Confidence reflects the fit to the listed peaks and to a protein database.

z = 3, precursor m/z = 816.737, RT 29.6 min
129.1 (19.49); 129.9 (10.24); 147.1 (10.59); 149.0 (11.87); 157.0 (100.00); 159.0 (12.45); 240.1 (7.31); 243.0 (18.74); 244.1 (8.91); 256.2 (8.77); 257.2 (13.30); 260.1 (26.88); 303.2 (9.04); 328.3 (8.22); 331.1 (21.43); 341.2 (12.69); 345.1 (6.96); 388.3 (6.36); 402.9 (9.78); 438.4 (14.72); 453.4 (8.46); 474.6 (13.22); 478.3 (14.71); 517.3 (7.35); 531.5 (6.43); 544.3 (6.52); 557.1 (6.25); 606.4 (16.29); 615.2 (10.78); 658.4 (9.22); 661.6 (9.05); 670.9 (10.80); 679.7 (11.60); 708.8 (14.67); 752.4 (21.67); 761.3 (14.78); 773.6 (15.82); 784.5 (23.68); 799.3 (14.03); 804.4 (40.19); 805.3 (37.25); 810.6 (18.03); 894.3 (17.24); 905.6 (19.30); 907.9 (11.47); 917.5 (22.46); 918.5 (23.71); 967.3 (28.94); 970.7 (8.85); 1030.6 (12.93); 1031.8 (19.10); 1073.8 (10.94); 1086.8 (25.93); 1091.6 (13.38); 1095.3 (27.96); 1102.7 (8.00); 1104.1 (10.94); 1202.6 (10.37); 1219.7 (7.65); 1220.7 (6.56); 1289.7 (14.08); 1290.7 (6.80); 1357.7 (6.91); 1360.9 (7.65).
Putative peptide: MQQQEQKEQAQWTPTKFPSK
P(correct): 99%
Modifications: none
Elemental formula: C107H166N30O34S
Calculated mass: 2447.1903 Da
Explained intensity: 37%
Bond coverage: 12 of 19
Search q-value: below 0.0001
Protein: Centrosomal protein of 170 kDa (Cep170, Q6A065)
Matched peaks: y1-H2O+ 129.1 | y1+ 147.1 | Imm-W 159.0 | y4++ 240.1 | b2-NH3+ 243.0 | b2+ 260.1 | y3+ 331.1 | b3+ 388.3 | y7++ 402.9 | y8++ 453.4 | y4+ 478.3 | y5+ 606.4 | b10++ 615.2 | b11++ 679.7 | y7+ 804.4 | y8+ 905.6 | y16++ 967.3 | y9+ 1091.6 | y18++ 1095.3 | y10-NH3+ 1202.6 | y10+ 1219.7 | y10+ iso1 1220.7 | y11+ 1290.7 | b11+ 1357.7

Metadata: In terms of species, the sample is from Mus musculus. The sample: strain: Swiss; material: brain synaptic membrane fraction; time: postnatal day 15. Proteolysis was carried out with trypsin. Spectra from Orbitrap Fusion, fragmentation method HCD. Fragment m/z values are accurate only to about 0.5.